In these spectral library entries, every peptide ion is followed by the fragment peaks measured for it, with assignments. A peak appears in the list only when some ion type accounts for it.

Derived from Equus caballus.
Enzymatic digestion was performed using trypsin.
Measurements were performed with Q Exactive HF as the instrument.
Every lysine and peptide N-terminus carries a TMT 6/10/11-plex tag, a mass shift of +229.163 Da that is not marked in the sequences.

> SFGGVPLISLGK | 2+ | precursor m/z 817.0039
1. 183.1488[4] [internal-PL-CO]
2. 211.1441[17] [internal-PL]
3. 230.1702[91] [tag ion]
4. 289.2075[11] [a(1)]
5. 317.2019[38] [b(1)]
6. 376.2753[18] [y(1)]
7. 411.2594[5] [internal-PLIS]
8. 433.2968[43] [y(2)]
9. 436.2748[13] [a(2)]
10. 464.2711[16] [b(2)]
11. 493.2972[4] [a(3)]
12. 521.2925[14] [b(3)]
13. 546.3815[22] [y(3)]
14. 550.3188[8] [a(4)]
15. 578.3130[68] [b(4)]
16. 633.4133[54] [y(4)]
17. 649.3868[71] [a(5)]
18. 677.3823[89] [b(5)]
19. 746.4961[21] [y(5)]
20. 808.0024[9] [prec-H2O²⁺]
21. 859.5232[8] [a(7)]
22. 859.5782[4] [y(6)]
23. 887.5178[30] [b(7)]
24. 938.6216[6] [y(7)-H2O]
25. 956.6340[100] [y(7)]
26. 1000.6052[16] [b(8)]
27. 1087.6350[5] [b(9)]
28. 1169.7476[15] [y(10)]
29. 1316.8110[8] [y(11)]
Est. probability: 0.99

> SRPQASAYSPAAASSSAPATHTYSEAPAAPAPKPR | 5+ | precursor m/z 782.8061
1. 110.0716[49] [Imm-H]
2. 136.0757[12] [Imm-Y]
3. 141.1022[17] [internal-PA-CO]
4. 169.0971[37] [internal-PA]
5. 239.1138[24] [internal-TH]
6. 240.1341[23] [internal-PAA]
7. 270.1446[12] [internal-PAT]
8. 272.1713[8] [y(2)]
9. 447.7896[22] [y(6)²⁺]
10. 464.2643[8] [b(7)²⁺]
11. 483.3079[8] [y(7)²⁺]
12. 545.7959[25] [b(8)²⁺]
13. 567.3531[41] [y(9)²⁺]
14. 580.3065[28] [b(9)-H2O²⁺]
15. 589.3118[86] [b(9)²⁺]
16. 602.8716[24] [y(10)²⁺]
17. 607.9982[14] [y(15)³⁺]
18. 667.3936[8] [y(11)²⁺]
19. 673.3568[100] [b(11)²⁺]
20. 697.7109[32] [y(18)³⁺]
21. 708.8754[88] [b(12)²⁺]
22. 710.9088[24] [y(12)²⁺]
23. 726.4822[17] [y(4)]
24. 744.3936[51] [b(13)²⁺]
25. 778.9039[12] [b(14)-H2O²⁺]
26. 779.2086[9] [prec-H2O⁵⁺]
27. 779.4090[21] [y(21)³⁺]
28. 787.9099[22] [b(14)²⁺]
29. 792.4406[42] [y(13)²⁺]
30. 822.4203[15] [b(15)-H2O²⁺]
31. 831.4262[12] [b(15)²⁺]
32. 842.9648[46] [y(14)²⁺]
33. 865.9366[31] [b(16)-H2O²⁺]
34. 874.9421[19] [b(16)²⁺]
35. 894.5722[60] [y(6)]
36. 901.4554[22] [b(17)-H2O²⁺]
37. 910.4579[25] [b(17)²⁺]
38. 911.5007[20] [y(15)²⁺]
39. 962.0184[9] [y(16)²⁺]
40. 965.6094[11] [y(7)]
41. 1037.0587[11] [y(18)-H2O²⁺]
42. 1046.0634[36] [y(18)²⁺]
43. 1090.5834[10] [b(8)]
44. 1133.6997[52] [y(9)]
45. 1177.6163[22] [b(9)]
46. 1204.7358[14] [y(10)]
47. 1420.8101[11] [y(12)]
48. 1583.8755[11] [y(13)]
Est. probability: 0.99